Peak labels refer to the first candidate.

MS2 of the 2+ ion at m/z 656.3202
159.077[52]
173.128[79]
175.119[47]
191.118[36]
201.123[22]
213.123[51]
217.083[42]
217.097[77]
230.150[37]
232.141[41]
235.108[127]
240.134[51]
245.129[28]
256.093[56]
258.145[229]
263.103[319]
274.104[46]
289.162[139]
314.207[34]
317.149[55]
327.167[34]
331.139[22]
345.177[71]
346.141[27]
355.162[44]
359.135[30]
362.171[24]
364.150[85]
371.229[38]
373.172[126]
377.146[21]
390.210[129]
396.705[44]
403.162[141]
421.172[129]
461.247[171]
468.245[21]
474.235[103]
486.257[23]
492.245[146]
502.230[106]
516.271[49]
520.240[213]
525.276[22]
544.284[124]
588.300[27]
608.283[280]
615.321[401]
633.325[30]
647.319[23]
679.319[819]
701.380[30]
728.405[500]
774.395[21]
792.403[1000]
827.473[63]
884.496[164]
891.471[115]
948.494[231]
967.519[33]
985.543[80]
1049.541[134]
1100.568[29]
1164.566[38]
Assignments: 792.403 [y8] | 679.319 [y7] | 728.405 [y8-CH4SO] | 615.321 [y7-CH4SO] | 263.103 [b2] | 608.283 [y6] | 948.494 [y10] | 258.145 [internal-TGV] | 520.240 [b5] | 461.247 [y5] | 884.496 [y10-CH4SO] | 492.245 [a5] | 403.162 [b4-H2O] | 289.162 [y3] | 1049.541 [y11] | 421.172 [b4] | 390.210 [y4] | 235.108 [a2] | 373.172 [internal-DTGV] | 544.284 [y6-CH4SO] | 891.471 [y9] | 502.230 [b5-H2O] | 364.150 [b3] | 985.543 [y11-CH4SO] | 827.473 [y9-CH4SO] | 256.093 [internal-DTG-H2O] | 159.077 [internal-TG] | 240.134 [internal-TGV-H2O] | 516.271 [y11-H2O++] | 175.119 [y1] | 274.104 [internal-DTG] | 396.705 [y8++] | 217.083 [internal-DT] | 232.141 [y2] | 371.229 [internal-TGVI] | 1164.566 [y12] | 633.325 [b6] | 1100.568 [y12-CH4SO] | 346.141 [b3-H2O] | 647.319 [precursor-H2O++] | 525.276 [y11++] | 774.395 [y8-H2O] | 377.146 [internal-M(+15.99)ATG]
Candidate: FDTGVIAM(+15.99)ATGGR
Confidence in the match: 0.99
Mods: oxidation on M8 | Calculated monoisotopic mass: 1310.6289 Da | Precursor error: -2.3 ppm | Cleavages seen: 12 of 12 | Precursor neutral mass: 1310.626 Da | Residues whose order the peaks leave open: none

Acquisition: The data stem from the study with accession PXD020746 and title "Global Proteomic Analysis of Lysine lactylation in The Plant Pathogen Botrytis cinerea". Recorded for this sample: organism: Botrytis cinerea; strain: B05.10; material: mycelium; genotype: wild type; medium: YEPD; extract: anti-lactyllysine enriched tryptic peptides. Protein cleavage by trypsin. The measurements used Q Exactive HF as the mass spectrometer and HCD for fragmentation.